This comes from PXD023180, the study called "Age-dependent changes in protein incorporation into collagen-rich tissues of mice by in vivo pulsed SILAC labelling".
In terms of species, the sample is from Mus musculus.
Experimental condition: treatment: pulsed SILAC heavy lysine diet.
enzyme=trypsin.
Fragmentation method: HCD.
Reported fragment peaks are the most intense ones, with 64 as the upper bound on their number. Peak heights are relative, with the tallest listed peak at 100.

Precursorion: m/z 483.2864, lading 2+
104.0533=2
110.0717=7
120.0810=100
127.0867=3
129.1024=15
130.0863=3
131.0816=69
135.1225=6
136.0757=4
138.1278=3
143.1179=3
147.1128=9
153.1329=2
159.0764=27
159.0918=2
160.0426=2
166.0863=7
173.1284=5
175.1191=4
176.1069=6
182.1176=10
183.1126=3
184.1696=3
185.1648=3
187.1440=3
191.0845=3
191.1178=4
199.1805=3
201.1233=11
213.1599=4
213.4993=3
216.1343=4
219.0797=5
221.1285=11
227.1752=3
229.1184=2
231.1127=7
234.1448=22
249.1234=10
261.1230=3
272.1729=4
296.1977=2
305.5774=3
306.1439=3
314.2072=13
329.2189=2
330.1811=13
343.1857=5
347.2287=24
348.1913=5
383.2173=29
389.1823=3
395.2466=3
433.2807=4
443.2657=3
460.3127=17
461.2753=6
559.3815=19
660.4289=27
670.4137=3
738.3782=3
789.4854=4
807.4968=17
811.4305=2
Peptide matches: {"SAFTVILSK": "99%"}
PTMs: none | Matched intensity: 76% | Bonds covered: 7 of 8 | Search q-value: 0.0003 | Protein match: Collagen alpha-1(X) chain (Col10a1, Q05306) | Location: 552-560 | Measured neutral mass: 964.558 Da | Specificity: one end was not made by the enzyme
Peak annotations: 147.1128 -> y1 +K, 234.1448 -> y2 +S, 347.2287 -> y3 +L, 460.3127 -> y4 +I, 559.3815 -> y5 +V, 660.4289 -> y6 +T, 807.4968 -> y7 +F, 159.0764 -> b2 +SA, 306.1439 -> b3 +F, 129.1024 -> y1-H2O, 130.0863 -> y1-NH3, 216.1343 -> y2-H2O, 329.2189 -> y3-H2O, 789.4854 -> y7-H2O, 395.2466 -> y7-H2O++, 389.1823 -> b4-H2O, 131.0816 -> a2, 173.1284 -> int TV-CO, 183.1126 -> int TV-H2O, 185.1648 -> int VI-CO, 199.1805 -> int IL-CO, 201.1233 -> int TV, 213.1599 -> int VI, 221.1285 -> int FT-CO, 227.1752 -> int IL, 231.1127 -> int FT-H2O, 249.1234 -> int FT, 296.1977 -> int TVI-H2O, 314.2072 -> int TVI, 330.1811 -> int FTV-H2O, 348.1913 -> int FTV, 461.2753 -> int FTVI, 120.0810 -> Imm-F